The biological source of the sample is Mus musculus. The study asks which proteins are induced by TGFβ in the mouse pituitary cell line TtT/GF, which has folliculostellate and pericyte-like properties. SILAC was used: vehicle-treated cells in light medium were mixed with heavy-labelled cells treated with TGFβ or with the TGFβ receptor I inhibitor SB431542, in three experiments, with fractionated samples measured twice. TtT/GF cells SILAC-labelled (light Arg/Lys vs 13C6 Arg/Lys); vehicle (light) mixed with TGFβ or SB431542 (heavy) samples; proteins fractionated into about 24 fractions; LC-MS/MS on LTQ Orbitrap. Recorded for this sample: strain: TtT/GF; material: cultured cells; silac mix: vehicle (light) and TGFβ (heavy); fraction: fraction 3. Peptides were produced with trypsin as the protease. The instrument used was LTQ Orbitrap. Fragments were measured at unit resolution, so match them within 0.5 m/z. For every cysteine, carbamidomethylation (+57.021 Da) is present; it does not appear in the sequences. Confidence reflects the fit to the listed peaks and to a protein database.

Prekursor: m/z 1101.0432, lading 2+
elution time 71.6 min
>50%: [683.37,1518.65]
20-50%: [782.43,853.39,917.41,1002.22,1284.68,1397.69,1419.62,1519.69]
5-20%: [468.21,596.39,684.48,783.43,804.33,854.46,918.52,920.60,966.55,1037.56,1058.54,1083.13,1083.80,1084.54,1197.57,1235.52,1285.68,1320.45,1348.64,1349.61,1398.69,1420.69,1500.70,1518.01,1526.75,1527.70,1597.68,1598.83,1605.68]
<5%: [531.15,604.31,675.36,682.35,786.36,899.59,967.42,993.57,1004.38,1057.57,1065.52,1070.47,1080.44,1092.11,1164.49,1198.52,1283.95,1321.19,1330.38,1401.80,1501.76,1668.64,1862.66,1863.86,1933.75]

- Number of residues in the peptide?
  22 residues in total.

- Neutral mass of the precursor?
  Applying (m/z − 1.00728) × 2 yields 2200.072 Da.

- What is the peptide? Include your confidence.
  1. VVYGGGAAEISCALAVSQEADK[Label:13C(6)] (99%)

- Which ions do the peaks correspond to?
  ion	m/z
y(4)	468.21
y(5)	596.39
b(7)	604.31
b(8)	675.36
y(6)	683.37
y(6) isotope	684.48
y(7)	782.43
y(7) isotope	783.43
b(9)-H2O	786.36
b(9)	804.33
y(8)	853.39
y(8) isotope	854.46
b(10)-H2O	899.59
b(10)	917.41
b(10) isotope	918.52
y(19)++	920.60
y(9)	966.55
y(9) isotope	967.42
y(20)++	1002.22
b(11)	1004.38
y(10)	1037.56
prec-H2O++	1092.11
b(12)	1164.49
y(11)	1197.57
y(11) isotope	1198.52
b(13)	1235.52
y(12)	1284.68
y(12) isotope	1285.68
b(14)	1348.64
b(14) isotope	1349.61
y(13)	1397.69
y(13) isotope	1398.69
b(15)-H2O	1401.80
b(15)	1419.62
b(15) isotope	1420.69
b(16)-H2O	1500.70
b(16)	1518.65
b(16) isotope	1519.69
y(14)	1526.75
y(14) isotope	1527.70
y(15)	1597.68
y(15) isotope	1598.83
b(17)	1605.68